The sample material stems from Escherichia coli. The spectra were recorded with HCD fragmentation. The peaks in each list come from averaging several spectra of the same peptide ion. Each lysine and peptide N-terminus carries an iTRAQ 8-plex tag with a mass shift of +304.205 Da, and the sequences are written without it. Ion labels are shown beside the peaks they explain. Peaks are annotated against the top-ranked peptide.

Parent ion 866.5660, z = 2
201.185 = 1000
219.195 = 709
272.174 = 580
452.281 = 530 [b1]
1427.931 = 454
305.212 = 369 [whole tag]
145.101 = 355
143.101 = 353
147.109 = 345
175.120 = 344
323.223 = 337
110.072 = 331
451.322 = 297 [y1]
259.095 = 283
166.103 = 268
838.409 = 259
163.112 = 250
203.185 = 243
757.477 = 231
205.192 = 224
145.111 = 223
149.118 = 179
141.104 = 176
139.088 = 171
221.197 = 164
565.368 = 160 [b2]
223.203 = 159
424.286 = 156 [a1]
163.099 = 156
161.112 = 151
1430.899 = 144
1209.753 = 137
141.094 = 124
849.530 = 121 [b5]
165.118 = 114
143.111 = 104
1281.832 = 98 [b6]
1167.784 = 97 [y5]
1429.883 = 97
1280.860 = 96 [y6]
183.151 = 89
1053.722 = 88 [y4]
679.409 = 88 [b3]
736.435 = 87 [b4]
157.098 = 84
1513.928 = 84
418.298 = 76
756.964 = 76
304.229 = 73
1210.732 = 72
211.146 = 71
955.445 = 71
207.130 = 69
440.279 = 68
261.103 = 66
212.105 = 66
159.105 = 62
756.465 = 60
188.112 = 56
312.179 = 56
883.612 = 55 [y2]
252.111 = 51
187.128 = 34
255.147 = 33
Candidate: FINGLKK
Chance of being right: 0.99
Runners-up: none close
PTMs: only the fixed ones | Theoretical neutral mass: 1731.1175 Da | Organism: Escherichia coli